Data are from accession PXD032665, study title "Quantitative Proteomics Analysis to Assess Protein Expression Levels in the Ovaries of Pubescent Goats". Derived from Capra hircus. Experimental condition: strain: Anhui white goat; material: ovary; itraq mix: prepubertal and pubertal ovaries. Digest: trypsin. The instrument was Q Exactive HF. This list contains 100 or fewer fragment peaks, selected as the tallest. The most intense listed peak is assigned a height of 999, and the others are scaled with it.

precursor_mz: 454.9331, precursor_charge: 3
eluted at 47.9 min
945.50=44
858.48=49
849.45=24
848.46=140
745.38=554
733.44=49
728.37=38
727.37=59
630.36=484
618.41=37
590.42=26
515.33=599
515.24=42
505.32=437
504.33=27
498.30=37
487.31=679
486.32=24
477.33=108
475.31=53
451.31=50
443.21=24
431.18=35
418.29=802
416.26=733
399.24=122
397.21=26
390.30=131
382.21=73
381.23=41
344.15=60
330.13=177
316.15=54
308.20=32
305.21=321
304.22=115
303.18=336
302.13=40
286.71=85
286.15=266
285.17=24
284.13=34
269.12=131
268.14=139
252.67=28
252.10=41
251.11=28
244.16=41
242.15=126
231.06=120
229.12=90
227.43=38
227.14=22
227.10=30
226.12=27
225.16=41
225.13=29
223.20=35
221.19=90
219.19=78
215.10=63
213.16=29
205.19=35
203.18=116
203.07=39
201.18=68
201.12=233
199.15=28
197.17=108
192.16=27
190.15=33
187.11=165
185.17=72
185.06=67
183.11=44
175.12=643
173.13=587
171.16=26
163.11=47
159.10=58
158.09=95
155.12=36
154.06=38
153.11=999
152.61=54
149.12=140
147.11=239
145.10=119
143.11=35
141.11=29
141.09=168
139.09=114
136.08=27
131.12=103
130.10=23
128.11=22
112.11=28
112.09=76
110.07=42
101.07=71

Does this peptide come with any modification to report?
Yes, modified as follows: an iTRAQ 8-plex tag on the N-terminus.

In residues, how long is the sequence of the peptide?
It has 9 residues.

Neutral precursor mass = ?
Computed: 1361.777 Da. Method: (m/z − 1.00728) × 3.

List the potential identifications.
  [iTRAQ8plex]-LSLDDVLQR (0.99)

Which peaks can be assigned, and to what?
175.12 -> y1, 303.18 -> y2, 416.26 -> y3, 515.33 -> y4, 630.36 -> y5, 745.38 -> y6, 858.48 -> y7, 945.50 -> y8, 418.29 -> b1, 505.32 -> b2, 618.41 -> b3, 733.44 -> b4, 848.46 -> b5, 158.09 -> y1-NH3, 285.17 -> y2-H2O, 286.15 -> y2-NH3, 399.24 -> y3-NH3, 498.30 -> y4-NH3, 727.37 -> y6-H2O, 487.31 -> b2-H2O, 390.30 -> a1, 477.33 -> a2, 590.42 -> a3, 173.13 -> internal SL-CO, 183.11 -> internal SL-H2O, 185.17 -> internal VL-CO, 187.11 -> internal DV-CO, 201.12 -> internal SL, 203.07 -> internal DD-CO, 213.16 -> internal VL, 215.10 -> internal DV, 229.12 -> internal LD, 231.06 -> internal DD, 242.15 -> internal LQ, 316.15 -> internal SLD, 330.13 -> internal DDV, 344.15 -> internal LDD, 431.18 -> internal SLDD, 443.21 -> internal LDDV, 101.07 -> immonium Q, 112.09 -> immonium R-NH3

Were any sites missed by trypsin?
None present.

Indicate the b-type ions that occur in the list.
b1, b2, b3, b4 and b5.